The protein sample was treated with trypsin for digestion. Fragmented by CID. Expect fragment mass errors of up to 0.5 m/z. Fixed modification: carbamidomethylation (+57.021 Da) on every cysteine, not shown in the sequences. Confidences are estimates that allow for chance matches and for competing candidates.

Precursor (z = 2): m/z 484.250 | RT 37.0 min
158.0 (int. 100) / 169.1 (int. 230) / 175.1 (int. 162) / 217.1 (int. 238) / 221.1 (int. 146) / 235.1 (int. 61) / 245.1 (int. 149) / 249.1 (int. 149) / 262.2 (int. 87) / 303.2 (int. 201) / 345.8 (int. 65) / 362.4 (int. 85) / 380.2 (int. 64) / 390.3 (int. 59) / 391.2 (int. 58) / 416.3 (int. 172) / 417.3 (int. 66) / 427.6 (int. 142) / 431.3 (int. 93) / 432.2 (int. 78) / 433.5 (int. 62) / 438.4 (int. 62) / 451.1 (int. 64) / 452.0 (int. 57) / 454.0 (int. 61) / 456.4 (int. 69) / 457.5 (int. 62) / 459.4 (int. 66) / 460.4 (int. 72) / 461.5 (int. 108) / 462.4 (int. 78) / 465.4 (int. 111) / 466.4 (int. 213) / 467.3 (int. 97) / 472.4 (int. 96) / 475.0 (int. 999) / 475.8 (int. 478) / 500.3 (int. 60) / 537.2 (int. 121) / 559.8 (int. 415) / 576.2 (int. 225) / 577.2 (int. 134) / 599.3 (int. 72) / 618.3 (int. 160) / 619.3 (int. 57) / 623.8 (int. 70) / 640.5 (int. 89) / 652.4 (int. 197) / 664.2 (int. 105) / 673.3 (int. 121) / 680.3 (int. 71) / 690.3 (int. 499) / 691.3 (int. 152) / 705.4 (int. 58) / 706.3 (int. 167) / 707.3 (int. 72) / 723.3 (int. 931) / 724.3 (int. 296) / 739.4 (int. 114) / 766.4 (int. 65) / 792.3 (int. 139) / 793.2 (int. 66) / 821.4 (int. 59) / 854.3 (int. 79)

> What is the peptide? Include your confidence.
LMADFKDK
Certainty: almost certain

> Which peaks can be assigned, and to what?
[(475.0, "p-H2O^2+"), (723.3, "y6"), (724.3, "y6 isotope"), (217.1, "a2"), (652.4, "y5"), (706.3, "b6"), (245.1, "b2"), (427.6, "y7^2+"), (537.2, "y4"), (431.3, "b4"), (262.2, "y2"), (362.4, "y6^2+"), (854.3, "y7"), (707.3, "b6 isotope"), (390.3, "y3"), (821.4, "b7"), (705.4, "y6-H2O")]

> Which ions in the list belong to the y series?
y2, y3, y4, y5, y6 and y7.

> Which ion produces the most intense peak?
The ion observed at m/z 475.0 is p-H2O^2+. It represents the whole peptide after loss of water.

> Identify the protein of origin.
Sushi, von Willebrand factor type A, EGF and pentraxin domain-containing protein 1 (A0A8W8JQB4), residues 2671 to 2678; number of other genes with the same peptide: 1.

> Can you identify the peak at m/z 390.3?
Ion y3 is the peak at m/z 390.3: the last 3 residues (KDK), charge 1+.